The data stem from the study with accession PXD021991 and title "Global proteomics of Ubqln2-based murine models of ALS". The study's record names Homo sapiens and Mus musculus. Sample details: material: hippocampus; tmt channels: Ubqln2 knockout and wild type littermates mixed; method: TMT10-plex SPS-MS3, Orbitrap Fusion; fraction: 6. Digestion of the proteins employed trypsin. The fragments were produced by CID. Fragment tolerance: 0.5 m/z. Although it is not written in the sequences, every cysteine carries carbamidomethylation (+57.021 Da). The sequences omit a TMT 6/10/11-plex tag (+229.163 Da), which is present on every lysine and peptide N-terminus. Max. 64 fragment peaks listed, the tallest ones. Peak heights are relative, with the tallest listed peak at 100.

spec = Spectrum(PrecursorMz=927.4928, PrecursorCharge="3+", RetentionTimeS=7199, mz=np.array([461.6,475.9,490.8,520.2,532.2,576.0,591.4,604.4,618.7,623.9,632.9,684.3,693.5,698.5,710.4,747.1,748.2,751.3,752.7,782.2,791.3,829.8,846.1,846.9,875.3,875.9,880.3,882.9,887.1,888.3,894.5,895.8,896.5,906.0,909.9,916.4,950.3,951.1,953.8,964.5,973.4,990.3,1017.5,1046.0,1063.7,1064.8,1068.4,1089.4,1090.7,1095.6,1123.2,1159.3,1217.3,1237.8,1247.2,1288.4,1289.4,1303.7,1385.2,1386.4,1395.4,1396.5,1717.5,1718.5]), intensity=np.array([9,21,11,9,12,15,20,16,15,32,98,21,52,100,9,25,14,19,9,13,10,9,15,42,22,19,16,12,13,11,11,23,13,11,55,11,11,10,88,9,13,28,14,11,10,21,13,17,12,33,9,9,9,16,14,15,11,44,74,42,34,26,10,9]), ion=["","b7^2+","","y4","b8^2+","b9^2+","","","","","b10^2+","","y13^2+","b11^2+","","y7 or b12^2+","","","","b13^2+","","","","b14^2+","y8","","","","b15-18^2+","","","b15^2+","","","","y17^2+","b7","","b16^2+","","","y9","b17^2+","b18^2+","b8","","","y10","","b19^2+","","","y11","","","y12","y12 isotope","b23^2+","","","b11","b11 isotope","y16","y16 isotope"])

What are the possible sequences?
RLPASPVISNMPAQVDQGVATEDR 99%

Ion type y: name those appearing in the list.
y4, y8, y9, y10, y11, y12, y13, y16 and y17.

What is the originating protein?
SH3 domain-binding protein 1 (Sh3bp1, P55194, Mus musculus), residues 628 to 651.

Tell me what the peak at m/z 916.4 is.
The peak at m/z 916.4 comes from y17^2+, that is, the last 17 residues (ISNMPAQVDQGVATEDR), charge 2+.

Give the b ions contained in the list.
b7, b8, b9, b10, b11, b13, b14, b15, b16, b17, b18, b19 and b23.